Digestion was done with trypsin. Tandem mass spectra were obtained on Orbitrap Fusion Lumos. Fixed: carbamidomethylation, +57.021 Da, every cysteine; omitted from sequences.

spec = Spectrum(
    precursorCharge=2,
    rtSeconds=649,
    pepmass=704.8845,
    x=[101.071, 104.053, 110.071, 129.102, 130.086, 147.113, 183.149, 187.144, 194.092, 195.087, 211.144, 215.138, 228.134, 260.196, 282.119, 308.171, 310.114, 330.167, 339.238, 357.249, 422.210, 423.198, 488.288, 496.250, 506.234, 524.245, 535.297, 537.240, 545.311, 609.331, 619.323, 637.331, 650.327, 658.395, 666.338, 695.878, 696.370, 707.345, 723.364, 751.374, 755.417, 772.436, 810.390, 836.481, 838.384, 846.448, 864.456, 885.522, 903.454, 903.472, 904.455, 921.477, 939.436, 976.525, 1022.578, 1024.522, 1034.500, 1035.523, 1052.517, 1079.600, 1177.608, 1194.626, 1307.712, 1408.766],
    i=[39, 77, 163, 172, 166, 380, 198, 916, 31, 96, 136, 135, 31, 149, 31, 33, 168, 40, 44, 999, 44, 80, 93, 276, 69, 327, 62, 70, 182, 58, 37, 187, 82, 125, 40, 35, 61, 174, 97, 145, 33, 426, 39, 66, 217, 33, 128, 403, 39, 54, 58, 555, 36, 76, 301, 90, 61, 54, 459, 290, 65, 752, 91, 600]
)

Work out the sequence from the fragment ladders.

The neutral mass calculated from the precursor m/z 704.8845 and charge 2+ is 1407.754 Da.

Series: y; read from: C-terminus; start: water plus a proton (19.018):
y1 147.113: +128.095 = K
y2 260.196: +113.083 = L/I
y3 357.249: +97.053 = P
y4 488.288: +131.039 = M
y5 545.311: +57.023 = G
y6 658.395: +113.084 = L/I
y7 772.436: +114.041 = N
y8 885.522: +113.086 = L/I
y9 1022.578: +137.056 = H
y10 1079.600: +57.022 = G
y11 1194.626: +115.026 = D
y12 1307.712: +113.086 = L/I
Final y -> MH+: 101.05 = T

b ladder, read from the N-terminal end, beginning with a proton (1.007):
b2 215.138: +214.131 = a mass that would fit L/I + T
b3 330.167: +115.029 = D
b5 524.245: +194.078 = a mass that would fit G + H
b6 637.331: +113.086 = L/I
b7 751.374: +114.043 = N
b8 864.456: +113.082 = L/I
b9 921.477: +57.021 = G
b10 1052.517: +131.040 = M
Between the last b ion and the whole peptide (MH+ - H2O): 338.23 = unidentified residues

Assigned peptide TIDGHINLGMPLK, theoretical mass 1407.754 Da. Note that the steps do not separate L from I.

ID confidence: 99%
Peak assignments: 357.249 (y3), 187.144 (a2), 1194.626 (y11), 1408.766 (precursor), 921.477 (b9), 1052.517 (b10), 772.436 (y7), 885.522 (y8), 147.113 (y1), 524.245 (b5), 1022.578 (y9), 1079.600 (y10), 496.250 (a5), 183.149 (int PL-CO), 637.331 (b6), 545.311 (y5), 129.102 (y1-H2O), 310.114 (int DGH), 130.086 (y1-NH3), 110.071 (imm(H)), 260.196 (y2), 751.374 (b7), 211.144 (int PL), 215.138 (b2), 864.456 (b8), 658.395 (y6), 195.087 (int GH), 488.288 (y4), 1307.712 (y12), 1024.522 (a10), 423.198 (int IDGH), 104.053 (imm(M)), 506.234 (b5-H2O), 1177.608 (y11-NH3), 696.370 (precursor-NH3++), 1034.500 (b10-H2O), 904.455 (b9-NH3), 609.331 (a6), 903.472 (b9-H2O), 339.238 (y3-H2O), 330.167 (b3), 619.323 (b6-H2O), 695.878 (precursor-H2O++), 308.171 (int GHI), 755.417 (y7-NH3), 846.448 (b8-H2O), 228.134 (int IN)